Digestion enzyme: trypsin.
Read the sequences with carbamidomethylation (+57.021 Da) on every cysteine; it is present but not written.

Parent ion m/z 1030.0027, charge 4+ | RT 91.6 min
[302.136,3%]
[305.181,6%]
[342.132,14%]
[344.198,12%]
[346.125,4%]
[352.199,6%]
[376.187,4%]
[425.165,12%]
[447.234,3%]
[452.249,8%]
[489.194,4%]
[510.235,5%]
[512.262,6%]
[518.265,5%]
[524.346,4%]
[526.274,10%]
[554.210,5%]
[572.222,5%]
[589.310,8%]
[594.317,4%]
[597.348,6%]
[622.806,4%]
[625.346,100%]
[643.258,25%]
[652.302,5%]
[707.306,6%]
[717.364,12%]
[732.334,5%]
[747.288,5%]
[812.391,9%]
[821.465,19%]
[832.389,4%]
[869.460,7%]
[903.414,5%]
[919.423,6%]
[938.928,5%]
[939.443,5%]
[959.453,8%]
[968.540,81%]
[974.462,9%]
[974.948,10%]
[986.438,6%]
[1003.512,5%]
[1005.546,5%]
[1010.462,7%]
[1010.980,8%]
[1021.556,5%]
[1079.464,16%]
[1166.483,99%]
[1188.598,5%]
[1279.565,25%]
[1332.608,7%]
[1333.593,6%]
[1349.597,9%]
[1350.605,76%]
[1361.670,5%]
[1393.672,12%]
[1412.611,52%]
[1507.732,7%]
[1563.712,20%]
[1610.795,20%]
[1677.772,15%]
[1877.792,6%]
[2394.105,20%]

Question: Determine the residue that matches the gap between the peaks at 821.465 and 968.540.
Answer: The observed gap, 147.075, agrees with the residue mass of phenylalanine (F), 147.068.

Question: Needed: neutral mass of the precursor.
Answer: A neutral mass of 4115.982 Da follows from (m/z − 1.00728) × 4.

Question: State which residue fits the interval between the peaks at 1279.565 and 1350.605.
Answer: The separation is 71.040, consistent with alanine (A) at residue mass 71.037.

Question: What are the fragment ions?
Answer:
- b6, 625.346
- y10, 1166.483
- b9, 968.540
- y12, 1350.605
- internal PEDTEA, 643.258
- y11, 1279.565
- y15, 1563.712
- b15, 1610.795
- y23, 2394.105
- b8, 821.465
- y9, 1079.464
- y16, 1677.772
- y6, 717.364
- internal PVF, 344.198
- b5, 526.274
- y19++, 974.462
- y4, 452.249
- y5, 589.310
- y12-H2O, 1332.608
- a6, 597.348
- y8, 919.423
- y3, 305.181
- y12-NH3, 1333.593
- y18++, 938.928
- internal PEDTE, 572.222
- y17++, 903.414
- y7, 832.389
- internal FPED, 489.194
- internal IFD, 376.187
- internal EDT, 346.125
- internal TEA, 302.136

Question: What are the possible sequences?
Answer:
- LFGHAVPVFPEDTEAIFDLAAAQNGGVAISCSDQHFGTK	99%